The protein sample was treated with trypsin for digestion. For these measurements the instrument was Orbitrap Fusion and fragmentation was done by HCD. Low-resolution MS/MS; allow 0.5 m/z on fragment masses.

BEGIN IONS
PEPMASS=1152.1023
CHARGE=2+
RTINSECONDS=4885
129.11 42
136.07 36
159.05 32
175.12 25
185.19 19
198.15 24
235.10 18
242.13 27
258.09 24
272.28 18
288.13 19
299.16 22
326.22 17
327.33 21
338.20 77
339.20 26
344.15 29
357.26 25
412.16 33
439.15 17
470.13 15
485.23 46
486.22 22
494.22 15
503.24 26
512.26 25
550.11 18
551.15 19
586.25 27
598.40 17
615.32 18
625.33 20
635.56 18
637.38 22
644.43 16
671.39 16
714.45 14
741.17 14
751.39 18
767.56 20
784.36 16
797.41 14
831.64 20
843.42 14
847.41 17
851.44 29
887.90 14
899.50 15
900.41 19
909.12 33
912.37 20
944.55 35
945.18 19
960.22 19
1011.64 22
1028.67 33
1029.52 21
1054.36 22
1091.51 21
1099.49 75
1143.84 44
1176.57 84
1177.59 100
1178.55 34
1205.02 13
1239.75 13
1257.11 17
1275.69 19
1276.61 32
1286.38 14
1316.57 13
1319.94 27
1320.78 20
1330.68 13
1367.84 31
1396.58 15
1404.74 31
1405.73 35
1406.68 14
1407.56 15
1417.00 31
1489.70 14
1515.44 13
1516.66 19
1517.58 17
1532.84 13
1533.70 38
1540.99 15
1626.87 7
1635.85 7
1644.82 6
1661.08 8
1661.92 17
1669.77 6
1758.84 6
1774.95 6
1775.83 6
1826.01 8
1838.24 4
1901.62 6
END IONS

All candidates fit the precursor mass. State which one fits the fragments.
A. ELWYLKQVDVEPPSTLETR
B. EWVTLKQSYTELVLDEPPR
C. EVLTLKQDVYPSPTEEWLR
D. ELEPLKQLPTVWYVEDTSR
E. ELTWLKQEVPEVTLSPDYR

Chosen: E (ELTWLKQEVPEVTLSPDYR). Matched b and y ions stand at 7 for A, 3 for B, 4 for C, 4 for D and 14 for E.

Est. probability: 99%
Fragment matches: Y immonium (136.07), W immonium (159.05), y1 (175.12), b3-H2O (326.22), y2 (338.20), b3 (344.15), b4-H2O (512.26), a5 (615.32), b5-H2O (625.33), y5 (637.38), y7 (851.44), b7 (899.50), b8-NH3 (1011.64), b8 (1028.67), b8 iso1 (1029.52), y10 (1176.57), y11 (1275.69), y12 (1404.74), y13 (1532.84)